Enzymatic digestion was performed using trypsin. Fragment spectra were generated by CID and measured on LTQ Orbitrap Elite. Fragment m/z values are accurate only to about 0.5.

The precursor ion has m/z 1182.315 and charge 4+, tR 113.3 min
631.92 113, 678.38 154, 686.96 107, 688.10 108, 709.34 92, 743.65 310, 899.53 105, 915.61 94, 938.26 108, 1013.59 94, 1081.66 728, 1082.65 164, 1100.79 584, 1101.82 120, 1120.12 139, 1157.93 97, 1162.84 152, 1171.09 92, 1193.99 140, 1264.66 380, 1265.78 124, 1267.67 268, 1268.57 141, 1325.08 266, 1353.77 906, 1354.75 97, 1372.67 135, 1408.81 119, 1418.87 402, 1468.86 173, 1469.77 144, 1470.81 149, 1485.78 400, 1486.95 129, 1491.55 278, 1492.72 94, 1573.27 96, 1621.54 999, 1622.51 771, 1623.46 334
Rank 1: QATEDRLTSAK[Acetyl]ELPYFEGDFWPNVLEESIKELEQEEEER
Posterior probability: 55%
Other possibilities: none found
Observed mass: 4725.231 Da
Matched peaks: 686.96 is b12++; 743.65 is b13++; 915.61 is b8; 1081.66 is y26+++; 1100.79 is y18++; 1171.09 is b20++; 1193.99 is y19++; 1325.08 is y21++; 1372.67 is b12; 1408.81 is y23-H2O++; 1418.87 is b24++; 1485.78 is b13; 1486.95 is b13 isotope; 1491.55 is y24++; 1621.54 is y26++